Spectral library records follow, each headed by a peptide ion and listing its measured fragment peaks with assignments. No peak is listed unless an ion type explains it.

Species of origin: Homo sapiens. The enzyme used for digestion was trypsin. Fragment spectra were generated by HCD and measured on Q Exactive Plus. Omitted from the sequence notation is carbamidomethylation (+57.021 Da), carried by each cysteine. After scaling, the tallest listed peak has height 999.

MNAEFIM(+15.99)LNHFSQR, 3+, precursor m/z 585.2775
104.053 358 immonium M
120.081 886 immonium F
175.119 561 y1
200.140 376 int LN-CO
228.132 279 int LN
233.165 303 int FI-CO
246.090 999 b2
261.158 288 int FI
317.127 296 b3
390.210 499 y3
492.753 380 y8-CH4SO(2+)
524.757 709 y8(2+)
537.277 537 y4
549.296 421 y9-CH4SO(2+)
581.293 586 y9(2+)
622.827 460 y10-CH4SO(2+)
654.830 796 y10(2+)
674.341 604 y5
754.867 394 y12(2+)
788.381 669 y6
901.466 737 y7
984.505 842 y8-CH4SO
1048.511 458 y8
Confidence in the match: confident, 99%

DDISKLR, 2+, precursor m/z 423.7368
173.129 158 int IS-CO
175.119 170 y1
201.123 162 int IS
203.066 80 a2
231.061 177 b2
288.203 90 y2
308.710 206 y5(2+)
366.221 100 y6(2+)
414.734 61 precursor-H2O(2+)
416.300 223 y3
503.330 999 y4
616.411 231 y5
Confidence in the match: confident, 99%